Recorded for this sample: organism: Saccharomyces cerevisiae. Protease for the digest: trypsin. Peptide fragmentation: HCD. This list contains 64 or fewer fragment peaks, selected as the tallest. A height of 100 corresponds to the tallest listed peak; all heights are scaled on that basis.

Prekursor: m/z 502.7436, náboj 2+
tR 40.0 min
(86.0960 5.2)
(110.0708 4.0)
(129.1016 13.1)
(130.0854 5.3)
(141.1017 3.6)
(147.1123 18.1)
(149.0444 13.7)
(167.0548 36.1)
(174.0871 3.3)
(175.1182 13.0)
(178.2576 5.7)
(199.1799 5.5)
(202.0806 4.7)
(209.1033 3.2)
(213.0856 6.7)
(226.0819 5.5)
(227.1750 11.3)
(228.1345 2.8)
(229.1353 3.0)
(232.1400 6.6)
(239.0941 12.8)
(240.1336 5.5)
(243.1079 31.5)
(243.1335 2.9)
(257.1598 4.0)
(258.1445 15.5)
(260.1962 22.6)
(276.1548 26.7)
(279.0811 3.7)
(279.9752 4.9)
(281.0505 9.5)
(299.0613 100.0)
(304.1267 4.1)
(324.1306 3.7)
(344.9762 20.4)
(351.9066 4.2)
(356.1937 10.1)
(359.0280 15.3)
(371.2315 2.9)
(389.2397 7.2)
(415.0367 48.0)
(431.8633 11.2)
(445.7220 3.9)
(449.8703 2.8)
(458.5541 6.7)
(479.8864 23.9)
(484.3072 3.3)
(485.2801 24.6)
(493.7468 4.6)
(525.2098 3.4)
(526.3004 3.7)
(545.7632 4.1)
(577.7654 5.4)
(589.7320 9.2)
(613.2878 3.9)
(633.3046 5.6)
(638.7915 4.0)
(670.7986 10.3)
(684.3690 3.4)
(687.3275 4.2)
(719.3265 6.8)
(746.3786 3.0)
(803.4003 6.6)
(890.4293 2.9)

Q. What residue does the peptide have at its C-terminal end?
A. K (lysine).

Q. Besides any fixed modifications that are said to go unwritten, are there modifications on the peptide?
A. No, there is none to report.

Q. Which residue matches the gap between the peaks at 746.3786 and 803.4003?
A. Spacing 57.0217 -> glycine (G), residue mass 57.0215.

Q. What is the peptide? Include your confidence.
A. NSGIYHGEK
Conf.: confident, 99%

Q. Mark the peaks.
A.
| m/z | ion |
|---|---|
| 86.0960 | imm(L/I) |
| 110.0708 | imm(H) |
| 129.1016 | y1-H2O |
| 130.0854 | y1-NH3 |
| 147.1123 | y1 |
| 174.0871 | a2 |
| 202.0806 | b2 |
| 258.1445 | y2-H2O |
| 276.1548 | y2 |
| 445.7220 | y8^2 |
| 633.3046 | y5 |
| 746.3786 | y6 |
| 803.4003 | y7 |
| 890.4293 | y8 |